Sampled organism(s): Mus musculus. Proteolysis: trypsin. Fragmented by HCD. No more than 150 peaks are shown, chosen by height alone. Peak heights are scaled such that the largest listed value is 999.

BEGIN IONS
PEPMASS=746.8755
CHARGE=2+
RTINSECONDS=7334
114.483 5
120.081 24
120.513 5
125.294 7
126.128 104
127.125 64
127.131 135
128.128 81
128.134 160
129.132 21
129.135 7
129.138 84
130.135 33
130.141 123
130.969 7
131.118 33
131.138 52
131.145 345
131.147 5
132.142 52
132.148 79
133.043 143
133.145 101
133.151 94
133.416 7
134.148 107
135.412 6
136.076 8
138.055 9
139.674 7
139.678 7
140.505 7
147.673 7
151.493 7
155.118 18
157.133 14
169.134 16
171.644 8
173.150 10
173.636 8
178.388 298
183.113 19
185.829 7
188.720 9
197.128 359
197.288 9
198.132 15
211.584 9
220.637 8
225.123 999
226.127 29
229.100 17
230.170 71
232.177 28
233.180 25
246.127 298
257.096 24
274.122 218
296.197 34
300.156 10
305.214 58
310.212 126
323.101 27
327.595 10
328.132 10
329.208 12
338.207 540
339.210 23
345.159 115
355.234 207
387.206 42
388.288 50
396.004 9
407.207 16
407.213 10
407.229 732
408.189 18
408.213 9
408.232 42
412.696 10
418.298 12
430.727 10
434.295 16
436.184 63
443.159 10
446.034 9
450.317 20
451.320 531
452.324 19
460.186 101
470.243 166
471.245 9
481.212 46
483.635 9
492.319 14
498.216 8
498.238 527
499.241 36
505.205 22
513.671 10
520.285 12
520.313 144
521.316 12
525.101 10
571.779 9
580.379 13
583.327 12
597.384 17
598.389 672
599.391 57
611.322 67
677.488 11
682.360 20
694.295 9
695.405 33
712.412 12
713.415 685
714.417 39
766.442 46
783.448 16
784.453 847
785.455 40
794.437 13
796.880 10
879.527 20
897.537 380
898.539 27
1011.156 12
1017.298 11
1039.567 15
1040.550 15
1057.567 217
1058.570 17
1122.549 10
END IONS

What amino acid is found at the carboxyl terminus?
Lysine (K)

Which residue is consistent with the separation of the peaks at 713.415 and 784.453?
The peaks are 71.038 apart, matching alanine (A) with residue mass 71.037.

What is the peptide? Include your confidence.
(ac)-S(ph)LLC(cam)LADFK(tmtpro)
ID confidence: firm
Alternatives: none found

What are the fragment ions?
imm. F at 120.081; tag reporter at 126.128; tag reporter at 127.125; tag reporter at 127.131; tag reporter at 128.128; tag reporter at 128.134; tag reporter at 129.132; tag reporter at 129.135; tag reporter at 129.138; tag reporter at 130.135; tag reporter at 130.141; tag reporter at 131.138; tag reporter at 131.145; tag reporter at 131.147; tag reporter at 132.142; tag reporter at 132.148; imm. C(cam) at 133.043; tag reporter at 133.145; tag reporter at 133.151; tag reporter at 134.148; b2-H3PO4+ at 225.123; b2-H3PO4+ isotope at 226.127; LC(cam)-CO internal at 246.127; LC(cam) internal at 274.122; LAD internal at 300.156; cleaved tag at 305.214; b2+ at 323.101; b3-H3PO4+ at 338.207; b3-H3PO4+ isotope at 339.210; C(cam)LA internal at 345.159; LLC(cam) internal at 387.206; a3+ at 408.189; y1-NH3+ at 434.295; b3+ at 436.184; y1+ at 451.320; y1+ isotope at 452.324; C(cam)LAD internal at 460.186; b4-H3PO4+ at 498.238; b4-H3PO4+ isotope at 499.241; y6-H2O++ at 520.285; y2-H2O+ at 580.379; y2+ at 598.389; y2+ isotope at 599.391; b5-H3PO4+ at 611.322; b6-H3PO4+ at 682.360; y3-H2O+ at 695.405; y3+ at 713.415; y3+ isotope at 714.417; y4-H2O+ at 766.442; y4+ at 784.453; y4+ isotope at 785.455; y5-H2O+ at 879.527; y5+ at 897.537; y5+ isotope at 898.539; y6-NH3+ at 1040.550; y6+ at 1057.567; y6+ isotope at 1058.570

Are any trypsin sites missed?
The peptide contains none.

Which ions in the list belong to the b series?
b2 and b3.

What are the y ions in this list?
y1, y2, y3, y4, y5 and y6.

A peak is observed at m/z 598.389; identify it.
At m/z 598.389: y2+, corresponding to the last 2 residues (FK), charge 1+.